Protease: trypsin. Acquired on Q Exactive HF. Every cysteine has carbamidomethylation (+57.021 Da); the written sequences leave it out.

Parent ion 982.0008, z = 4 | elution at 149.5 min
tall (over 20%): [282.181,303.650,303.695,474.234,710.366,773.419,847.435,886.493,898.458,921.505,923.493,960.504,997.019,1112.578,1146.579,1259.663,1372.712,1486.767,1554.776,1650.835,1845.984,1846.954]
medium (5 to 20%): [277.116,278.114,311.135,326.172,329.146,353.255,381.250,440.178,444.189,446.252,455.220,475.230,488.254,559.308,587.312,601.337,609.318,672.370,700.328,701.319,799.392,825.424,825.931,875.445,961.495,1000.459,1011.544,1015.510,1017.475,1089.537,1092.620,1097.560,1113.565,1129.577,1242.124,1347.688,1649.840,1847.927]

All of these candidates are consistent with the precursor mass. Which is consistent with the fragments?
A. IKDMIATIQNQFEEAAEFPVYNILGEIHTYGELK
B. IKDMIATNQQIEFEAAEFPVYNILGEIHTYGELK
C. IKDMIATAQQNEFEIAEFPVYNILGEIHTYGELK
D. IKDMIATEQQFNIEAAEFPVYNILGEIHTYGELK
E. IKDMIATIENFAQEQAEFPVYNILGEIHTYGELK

E
Matched b and y ions per candidate: 18 for A, 18 for B, 17 for C, 17 for D and 20 for E.

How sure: 99%
Identified fragments:
446.252  y4
609.318  y5
710.366  y6
847.435  y7
960.504  y8
1089.537  y9
1146.579  y10
1259.663  y11
1372.712  y12
1486.767  y13
1649.840  y14
825.424  y14 2+
1845.984  y16
923.493  y16 2+
997.019  y17 2+
488.254  b4
601.337  b5
672.370  b6
773.419  b7
886.493  b8
1129.577  b10
1347.688  b12
1112.578  b10-NH3
277.116  EF internal
278.114  YN internal
311.135  AQE-H2O internal
329.146  AQE internal
474.234  PVYN internal
587.312  PVYNI internal
825.931  y14 2+ M+1